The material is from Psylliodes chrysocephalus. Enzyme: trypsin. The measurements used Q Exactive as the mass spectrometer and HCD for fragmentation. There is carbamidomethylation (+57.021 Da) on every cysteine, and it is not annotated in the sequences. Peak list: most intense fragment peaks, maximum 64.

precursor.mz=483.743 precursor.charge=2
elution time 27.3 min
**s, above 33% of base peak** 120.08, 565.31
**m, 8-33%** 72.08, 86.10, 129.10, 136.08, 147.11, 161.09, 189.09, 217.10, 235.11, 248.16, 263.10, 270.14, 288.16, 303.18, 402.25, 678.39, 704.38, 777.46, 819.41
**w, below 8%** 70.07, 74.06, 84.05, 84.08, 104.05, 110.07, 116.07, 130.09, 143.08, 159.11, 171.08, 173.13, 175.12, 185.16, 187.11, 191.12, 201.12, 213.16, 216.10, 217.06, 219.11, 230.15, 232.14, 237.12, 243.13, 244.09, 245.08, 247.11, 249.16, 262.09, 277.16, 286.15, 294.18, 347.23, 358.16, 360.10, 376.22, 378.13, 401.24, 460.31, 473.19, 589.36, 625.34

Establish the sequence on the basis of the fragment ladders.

The precursor appears at m/z 483.743 with charge 2+; its neutral mass is 965.471 Da.

y series, C-terminal end first, starting from the mass of water plus a proton (19.018):
y1 147.11: +128.09 = K
y2 248.16: +101.05 = T
y3 347.23: +99.07 = V
y4 460.31: +113.08 = L/I
y5 589.36: +129.05 = E
y6 704.38: +115.02 = D
y7 819.41: +115.03 = D
Whole peptide (MH+) minus the last y ion: 147.07 = F

b series, read from the N-terminus, beginning at a proton (1.007):
b2 263.10: +262.09 = possibly D + F, or M + M (order not shown)
b3 378.13: +115.03 = D

FDDELVTK, calculated mass 965.471 Da, is the peptide that was matched. The masses do not tell L from I, so that choice is not read from the ladders.

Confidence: confident, 99%
Ion assignments: [(147.11, "y1+"), (248.16, "y2+"), (347.23, "y3+"), (460.31, "y4+"), (589.36, "y5+"), (704.38, "y6+"), (819.41, "y7+"), (263.10, "b2+"), (378.13, "b3+"), (129.10, "y1-H2O+"), (130.09, "y1-NH3+"), (230.15, "y2-H2O+"), (235.11, "a2+"), (173.13, "int VT-CO"), (185.16, "int LV-CO"), (201.12, "int VT"), (213.16, "int LV"), (243.13, "int EL"), (245.08, "int DE"), (358.16, "int DEL"), (360.10, "int DDE"), (473.19, "int DDEL"), (72.08, "imm. V"), (74.06, "imm. T"), (84.05, "imm. E-H2O"), (84.08, "imm. K-NH3"), (86.10, "imm. L/I"), (120.08, "imm. F")]